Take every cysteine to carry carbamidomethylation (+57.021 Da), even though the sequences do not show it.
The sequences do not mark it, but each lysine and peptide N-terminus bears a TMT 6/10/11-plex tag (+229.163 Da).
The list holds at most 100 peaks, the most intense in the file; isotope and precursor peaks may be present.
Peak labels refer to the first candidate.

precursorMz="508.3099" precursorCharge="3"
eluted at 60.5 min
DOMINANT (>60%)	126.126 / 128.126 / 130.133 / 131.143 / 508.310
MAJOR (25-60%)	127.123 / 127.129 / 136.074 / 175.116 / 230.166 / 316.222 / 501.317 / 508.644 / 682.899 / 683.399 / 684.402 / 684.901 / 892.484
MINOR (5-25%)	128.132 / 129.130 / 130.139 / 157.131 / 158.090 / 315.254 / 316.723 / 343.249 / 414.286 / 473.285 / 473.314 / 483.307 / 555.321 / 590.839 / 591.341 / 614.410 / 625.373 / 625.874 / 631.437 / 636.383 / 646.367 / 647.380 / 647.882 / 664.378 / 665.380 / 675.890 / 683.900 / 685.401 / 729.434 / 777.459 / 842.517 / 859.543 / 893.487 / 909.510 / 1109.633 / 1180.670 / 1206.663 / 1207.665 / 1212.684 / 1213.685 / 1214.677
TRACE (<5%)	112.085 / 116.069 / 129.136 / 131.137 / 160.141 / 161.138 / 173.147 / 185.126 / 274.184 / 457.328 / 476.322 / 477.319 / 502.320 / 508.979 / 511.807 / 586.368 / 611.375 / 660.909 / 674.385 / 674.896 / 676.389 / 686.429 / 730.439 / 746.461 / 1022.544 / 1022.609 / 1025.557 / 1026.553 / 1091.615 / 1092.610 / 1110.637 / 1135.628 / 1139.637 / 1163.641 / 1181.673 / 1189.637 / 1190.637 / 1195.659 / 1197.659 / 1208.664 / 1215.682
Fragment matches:
112.085 Imm-R-NH3
126.126 reporter ion
127.123 reporter ion
127.129 reporter ion
128.126 reporter ion
128.132 reporter ion
129.130 reporter ion
129.136 reporter ion
130.133 reporter ion
130.139 reporter ion
131.137 reporter ion
131.143 reporter ion
136.074 Imm-Y
158.090 y(1)-NH3
175.116 y(1)
230.166 cleaved tag
274.184 y(2)
315.254 a(1)
316.222 y(3)++
316.723 y(3)++ isotope
343.249 b(1)
414.286 b(2)
457.328 internal-KV
473.285 internal-DK
483.307 b(3)-H2O
501.317 b(3)
502.320 b(3) isotope
508.310 prec+++
508.644 prec+++ isotope
508.979 prec+++ 2nd isotope
511.807 y(6)++
555.321 y(7)++
586.368 internal-LDK
590.839 y(8)++
591.341 y(8)++ isotope
614.410 y(3)-NH3
625.373 b(7)++
625.874 b(7)++ isotope
631.437 y(3)
636.383 a(4)
646.367 b(4)-H2O
664.378 b(4)
665.380 b(4) isotope
729.434 y(4)-NH3
730.439 y(4)-NH3 isotope
746.461 y(4)
777.459 b(5)
842.517 y(5)-NH3
859.543 y(5)
892.484 b(6)
893.487 b(6) isotope
1022.609 y(6)
1092.610 y(7)-NH3
1109.633 y(7)
1110.637 y(7) isotope
1163.641 y(8)-NH3
1180.670 y(8)
1181.673 y(8) isotope
Match: LASYLDKVR - 99%
Chemical formula: C64[13C]8H121N15[15N]2O18 | Calculated mass: 1521.9285 Da | Share of listed intensity explained: 76% | Backbone bonds with an ion: 8 of 8 | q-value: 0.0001 | Order not fixed by the main ion series: none

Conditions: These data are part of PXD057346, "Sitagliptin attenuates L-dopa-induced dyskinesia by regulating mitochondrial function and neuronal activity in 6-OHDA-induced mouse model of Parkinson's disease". The sample analysed here came from Mus musculus. Sample details: run type: fraction series; material: striatum; mixed conditions: vehicle + L-dopa and sitagliptin + L-dopa; fraction: fraction 01. Protein cleavage by trypsin. Recorded with HCD fragmentation (instrument: Orbitrap Exploris 240).